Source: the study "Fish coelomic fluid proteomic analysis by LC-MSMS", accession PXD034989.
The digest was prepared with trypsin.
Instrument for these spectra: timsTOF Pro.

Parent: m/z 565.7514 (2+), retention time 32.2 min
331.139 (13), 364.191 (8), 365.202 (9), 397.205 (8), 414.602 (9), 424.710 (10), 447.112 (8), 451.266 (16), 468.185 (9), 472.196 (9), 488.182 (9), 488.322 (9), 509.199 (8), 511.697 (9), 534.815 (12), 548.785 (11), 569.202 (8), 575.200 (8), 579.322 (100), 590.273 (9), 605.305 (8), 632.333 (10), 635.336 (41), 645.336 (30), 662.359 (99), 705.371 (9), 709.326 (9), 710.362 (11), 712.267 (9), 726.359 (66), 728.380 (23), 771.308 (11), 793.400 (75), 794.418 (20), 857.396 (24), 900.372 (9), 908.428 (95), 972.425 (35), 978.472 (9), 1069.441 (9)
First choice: ASDMM[Oxidation]QYLR
Confidence: 95%
Formula: C46H75N13O16S2 | Calculated mass: 1129.4896 Da | Error: -1.2 ppm | Explained intensity: 60%
Identified fragments:
* 451.266 = y3
* 488.182 = b5-CH4SO
* 579.322 = y4
* 662.359 = y5-CH4SO
* 709.326 = y5-NH3
* 726.359 = y5
* 793.400 = y6-CH4SO
* 857.396 = y6
* 908.428 = y7-CH4SO
* 972.425 = y7